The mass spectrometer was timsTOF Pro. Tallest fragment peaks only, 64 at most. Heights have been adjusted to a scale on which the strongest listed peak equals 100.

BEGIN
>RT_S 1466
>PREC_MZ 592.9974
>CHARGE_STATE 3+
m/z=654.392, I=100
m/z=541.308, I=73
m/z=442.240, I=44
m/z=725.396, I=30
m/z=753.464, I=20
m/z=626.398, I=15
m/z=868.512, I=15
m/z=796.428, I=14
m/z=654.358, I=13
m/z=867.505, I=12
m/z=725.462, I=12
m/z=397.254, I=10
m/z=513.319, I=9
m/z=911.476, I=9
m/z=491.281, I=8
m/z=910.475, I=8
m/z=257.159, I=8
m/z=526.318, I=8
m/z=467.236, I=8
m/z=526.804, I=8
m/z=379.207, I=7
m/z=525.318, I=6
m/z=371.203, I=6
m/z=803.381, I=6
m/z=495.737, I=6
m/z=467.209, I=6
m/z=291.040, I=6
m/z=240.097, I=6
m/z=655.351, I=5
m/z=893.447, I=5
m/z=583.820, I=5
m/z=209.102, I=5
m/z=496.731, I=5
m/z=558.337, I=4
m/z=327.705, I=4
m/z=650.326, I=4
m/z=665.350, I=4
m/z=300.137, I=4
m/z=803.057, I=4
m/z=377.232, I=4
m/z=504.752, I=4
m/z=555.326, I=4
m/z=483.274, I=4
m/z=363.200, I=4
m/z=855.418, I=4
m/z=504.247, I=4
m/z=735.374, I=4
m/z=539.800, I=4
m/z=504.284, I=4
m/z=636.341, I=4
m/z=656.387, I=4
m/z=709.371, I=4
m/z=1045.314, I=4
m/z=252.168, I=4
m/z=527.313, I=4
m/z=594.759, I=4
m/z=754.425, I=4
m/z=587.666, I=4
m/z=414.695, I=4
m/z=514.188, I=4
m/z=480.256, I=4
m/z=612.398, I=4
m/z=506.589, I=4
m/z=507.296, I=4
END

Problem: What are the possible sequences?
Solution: GRIDVLVNNAAEQHLK
Reliability: 99%

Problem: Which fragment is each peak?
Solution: b6^2 327.705, y6^2 363.200, b7^2 377.232, internal QHL 379.207, y3 397.254, b4 442.240, b9^2 491.281, y9-NH3^2 504.247, y9-NH3^2 M+1 504.752, a5 513.319, y4 525.318, b10^2 526.804, b5 541.308, a6 626.398, y5-H2O 636.341, y5 654.358, b6 654.392, y6 725.396, b7 753.464, y7 796.428, b8 867.505, y8-NH3 893.447, y8 910.475, y8 M+1 911.476

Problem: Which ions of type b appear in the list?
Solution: b4, b5, b6, b7, b8, b9 and b10.

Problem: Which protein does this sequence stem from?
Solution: NADPH-dependent aldehyde reductase 1, chloroplastic-like (LOC101505375, A0A1S2YP40, Cicer arietinum), residues 125 to 140.

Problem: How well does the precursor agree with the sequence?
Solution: By calculation the m/z is 592.9954, which means an error of +3.5 ppm.